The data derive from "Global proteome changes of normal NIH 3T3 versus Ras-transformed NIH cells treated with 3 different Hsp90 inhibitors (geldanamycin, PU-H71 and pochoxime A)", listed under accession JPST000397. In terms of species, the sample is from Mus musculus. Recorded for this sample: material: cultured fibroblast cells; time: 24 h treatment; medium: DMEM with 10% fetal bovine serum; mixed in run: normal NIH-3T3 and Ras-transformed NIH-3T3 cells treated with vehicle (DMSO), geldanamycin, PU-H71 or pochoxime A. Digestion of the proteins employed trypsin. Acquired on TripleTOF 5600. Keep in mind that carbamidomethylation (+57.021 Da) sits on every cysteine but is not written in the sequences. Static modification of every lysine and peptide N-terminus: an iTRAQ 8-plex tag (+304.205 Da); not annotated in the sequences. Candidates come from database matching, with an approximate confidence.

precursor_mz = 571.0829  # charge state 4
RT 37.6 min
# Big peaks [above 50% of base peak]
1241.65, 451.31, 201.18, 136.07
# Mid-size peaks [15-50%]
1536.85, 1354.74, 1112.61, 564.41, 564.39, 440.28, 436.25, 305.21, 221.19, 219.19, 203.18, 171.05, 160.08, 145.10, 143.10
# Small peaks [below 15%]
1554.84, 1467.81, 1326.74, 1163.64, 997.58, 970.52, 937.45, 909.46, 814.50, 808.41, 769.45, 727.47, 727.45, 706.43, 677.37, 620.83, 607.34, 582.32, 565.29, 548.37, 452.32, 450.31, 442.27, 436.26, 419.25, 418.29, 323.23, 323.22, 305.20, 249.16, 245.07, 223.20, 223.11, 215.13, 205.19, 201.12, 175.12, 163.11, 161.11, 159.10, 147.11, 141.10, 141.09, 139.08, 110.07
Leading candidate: MEKDELLSYIK [0.99]
Modified residues: only the fixed ones; Molecular formula: C82[13C]21H173N22[15N]3O29S; Calculated mass: 2280.3167 Da; Matched intensity: 43%; Bond coverage: 10 of 10; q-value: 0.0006; Organism: Mus musculus
What each peak is: 136.07 = Y immonium | 305.21 = whole tag | 436.26 = b1 | 451.31 = y1 | 564.41 = y2 | 565.29 = b2 | 677.37 = int EKD | 727.47 = y3 | 814.50 = y4 | 997.58 = b3 | 1112.61 = b4 | 1241.65 = b5 | 1326.74 = a6 | 1354.74 = b6 | 1467.81 = b7 | 1536.85 = b8-H2O | 1554.84 = b8